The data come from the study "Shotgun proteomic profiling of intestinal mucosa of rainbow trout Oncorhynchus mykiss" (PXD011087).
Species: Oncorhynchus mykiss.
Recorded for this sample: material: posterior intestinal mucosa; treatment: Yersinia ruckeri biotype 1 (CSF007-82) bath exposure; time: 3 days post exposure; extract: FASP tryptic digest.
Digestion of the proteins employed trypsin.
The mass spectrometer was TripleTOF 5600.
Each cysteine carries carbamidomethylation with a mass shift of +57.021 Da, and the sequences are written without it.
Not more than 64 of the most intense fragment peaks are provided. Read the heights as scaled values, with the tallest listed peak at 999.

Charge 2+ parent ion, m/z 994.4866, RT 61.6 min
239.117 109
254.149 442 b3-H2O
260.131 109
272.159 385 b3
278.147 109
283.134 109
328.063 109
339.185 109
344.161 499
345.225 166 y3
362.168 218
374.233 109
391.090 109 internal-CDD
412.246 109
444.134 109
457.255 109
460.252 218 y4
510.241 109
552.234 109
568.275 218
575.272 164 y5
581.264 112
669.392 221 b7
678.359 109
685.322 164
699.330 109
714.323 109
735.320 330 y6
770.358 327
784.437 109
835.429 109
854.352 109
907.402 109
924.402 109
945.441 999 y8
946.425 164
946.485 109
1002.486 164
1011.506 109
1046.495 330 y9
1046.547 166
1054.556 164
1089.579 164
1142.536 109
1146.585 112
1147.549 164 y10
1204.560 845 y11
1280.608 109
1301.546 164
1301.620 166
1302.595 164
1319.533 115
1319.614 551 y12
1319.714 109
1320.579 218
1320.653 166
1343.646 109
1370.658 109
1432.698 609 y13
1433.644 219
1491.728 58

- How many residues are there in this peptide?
  Residue count: 19.

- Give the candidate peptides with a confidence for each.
  ASLVGQLDGTTPICDDIGR [0.99]

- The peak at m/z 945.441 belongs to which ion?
  Ion y8 is the peak at m/z 945.441: the last 8 residues (PICDDIGR), charge 1+.

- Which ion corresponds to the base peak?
  At m/z 945.441: y8, corresponding to the last 8 residues (PICDDIGR), charge 1+.